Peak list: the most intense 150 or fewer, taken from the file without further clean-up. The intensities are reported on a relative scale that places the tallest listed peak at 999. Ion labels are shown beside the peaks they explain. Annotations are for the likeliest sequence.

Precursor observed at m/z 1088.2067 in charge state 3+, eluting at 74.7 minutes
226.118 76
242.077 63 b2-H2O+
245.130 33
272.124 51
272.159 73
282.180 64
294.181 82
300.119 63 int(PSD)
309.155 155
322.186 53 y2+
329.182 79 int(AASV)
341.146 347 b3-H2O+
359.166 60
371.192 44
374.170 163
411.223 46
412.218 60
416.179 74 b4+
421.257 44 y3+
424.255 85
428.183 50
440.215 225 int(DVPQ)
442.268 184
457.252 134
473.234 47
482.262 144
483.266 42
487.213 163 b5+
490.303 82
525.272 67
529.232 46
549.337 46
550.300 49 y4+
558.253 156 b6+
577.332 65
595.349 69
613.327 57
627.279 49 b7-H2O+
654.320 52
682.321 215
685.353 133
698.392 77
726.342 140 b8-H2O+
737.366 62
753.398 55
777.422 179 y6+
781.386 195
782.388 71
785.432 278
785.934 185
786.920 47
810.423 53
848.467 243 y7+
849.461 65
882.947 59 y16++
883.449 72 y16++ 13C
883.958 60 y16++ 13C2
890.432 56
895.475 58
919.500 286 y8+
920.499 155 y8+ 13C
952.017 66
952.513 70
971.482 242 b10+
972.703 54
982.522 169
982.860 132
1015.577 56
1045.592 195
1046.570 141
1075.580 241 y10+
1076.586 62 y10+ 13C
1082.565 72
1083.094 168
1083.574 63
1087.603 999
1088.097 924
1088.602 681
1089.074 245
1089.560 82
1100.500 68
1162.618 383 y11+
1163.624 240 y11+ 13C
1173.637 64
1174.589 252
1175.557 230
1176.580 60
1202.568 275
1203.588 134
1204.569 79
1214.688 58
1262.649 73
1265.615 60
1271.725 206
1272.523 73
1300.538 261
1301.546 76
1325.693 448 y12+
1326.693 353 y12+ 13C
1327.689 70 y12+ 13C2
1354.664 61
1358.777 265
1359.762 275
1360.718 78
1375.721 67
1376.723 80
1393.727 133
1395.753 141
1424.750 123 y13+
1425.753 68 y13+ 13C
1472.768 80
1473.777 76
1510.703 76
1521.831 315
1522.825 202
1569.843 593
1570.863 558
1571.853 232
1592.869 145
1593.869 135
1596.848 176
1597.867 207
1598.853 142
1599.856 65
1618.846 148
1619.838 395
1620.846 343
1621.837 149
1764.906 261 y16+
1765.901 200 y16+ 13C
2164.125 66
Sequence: [Carbamidomethyl]-DSVGAASVNLEPSDVPQDVYSGVAAQVEVFR (60%) or D[Carbamidomethyl]SVGAASVNLEPSDVPQDVYSGVAAQVEVFR (10%)
The fragments leave the site open.

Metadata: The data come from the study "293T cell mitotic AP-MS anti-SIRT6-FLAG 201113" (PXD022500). Sample species: Homo sapiens. Sample conditions: strain: HEK293T; material: cells; treatment: paclitaxel (mitotic arrest); time: mitosis; medium: DMEM with 10% fetal bovine serum; extract: anti-FLAG immunoprecipitation, in-gel digest. The digest was prepared with trypsin. MS instrument: Q Exactive HF | fragmentation: HCD.